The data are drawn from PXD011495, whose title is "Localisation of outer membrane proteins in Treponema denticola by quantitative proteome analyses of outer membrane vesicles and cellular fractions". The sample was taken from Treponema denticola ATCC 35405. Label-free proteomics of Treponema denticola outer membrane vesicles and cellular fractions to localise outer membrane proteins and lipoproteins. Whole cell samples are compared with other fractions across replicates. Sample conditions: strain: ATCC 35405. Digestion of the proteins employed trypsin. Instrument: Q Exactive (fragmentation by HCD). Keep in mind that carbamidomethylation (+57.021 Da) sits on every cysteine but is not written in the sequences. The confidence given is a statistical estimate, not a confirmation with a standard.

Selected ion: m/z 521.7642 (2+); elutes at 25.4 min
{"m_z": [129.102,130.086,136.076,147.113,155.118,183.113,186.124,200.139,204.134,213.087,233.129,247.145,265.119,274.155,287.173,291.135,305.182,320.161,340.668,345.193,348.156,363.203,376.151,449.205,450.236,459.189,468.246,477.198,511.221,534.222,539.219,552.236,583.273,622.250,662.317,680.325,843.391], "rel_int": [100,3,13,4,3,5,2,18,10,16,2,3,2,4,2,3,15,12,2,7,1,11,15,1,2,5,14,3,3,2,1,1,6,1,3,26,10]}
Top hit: AKYPDYTGK
Probability correct: 0.99
Modifications: none
Theoretical neutral mass: 1041.5131 Da
Error: +0.7 ppm
Share of listed intensity explained: 88%
Source protein: Lipoprotein (TDE_0186, Q73RA5)
Species: Treponema denticola
Fragment annotation:
y1 147.113
y2 204.134
y3 305.182
y4 468.246
y5 583.273
y6 680.325
y6++ 340.668
y7 843.391
b2 200.139
b3 363.203
y1-H2O 129.102
y1-NH3 130.086
y2-H2O 186.124
y3-H2O 287.173
y4-H2O 450.236
y6-H2O 662.317
b2-NH3 183.113
b3-H2O 345.193
PD internal 213.087
YT internal 265.119
YPD internal 376.151
PDYT internal 477.198
PDYTG internal 534.222
imm(Y) 136.076